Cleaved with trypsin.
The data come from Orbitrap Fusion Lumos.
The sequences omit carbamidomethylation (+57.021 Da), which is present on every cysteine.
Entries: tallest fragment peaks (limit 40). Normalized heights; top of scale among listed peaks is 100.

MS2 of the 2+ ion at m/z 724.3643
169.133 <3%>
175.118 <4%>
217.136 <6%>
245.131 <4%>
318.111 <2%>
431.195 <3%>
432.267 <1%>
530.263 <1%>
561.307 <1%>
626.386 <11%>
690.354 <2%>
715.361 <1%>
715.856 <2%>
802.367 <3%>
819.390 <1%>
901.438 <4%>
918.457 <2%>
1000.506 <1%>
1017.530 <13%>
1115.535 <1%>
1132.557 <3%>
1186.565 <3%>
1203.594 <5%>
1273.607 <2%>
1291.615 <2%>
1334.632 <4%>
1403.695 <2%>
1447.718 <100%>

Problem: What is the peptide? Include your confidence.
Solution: LMADVVEEETRR [0.99]

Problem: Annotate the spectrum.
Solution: 175.118 is y1 | 217.136 is a2 | 245.131 is b2 | 318.111 is int(MAD) | 431.195 is b4 | 432.267 is y3 | 530.263 is b5 | 561.307 is y4 | 690.354 is y5 | 715.361 is precursor-H2O(2+) | 715.856 is precursor-NH3(2+) | 802.367 is y6-NH3 | 819.390 is y6 | 901.438 is y7-NH3 | 918.457 is y7 | 1000.506 is y8-NH3 | 1017.530 is y8 | 1115.535 is y9-NH3 | 1132.557 is y9 | 1186.565 is y10-NH3 | 1203.594 is y10 | 1273.607 is b11 | 1334.632 is y11 | 1447.718 is precursor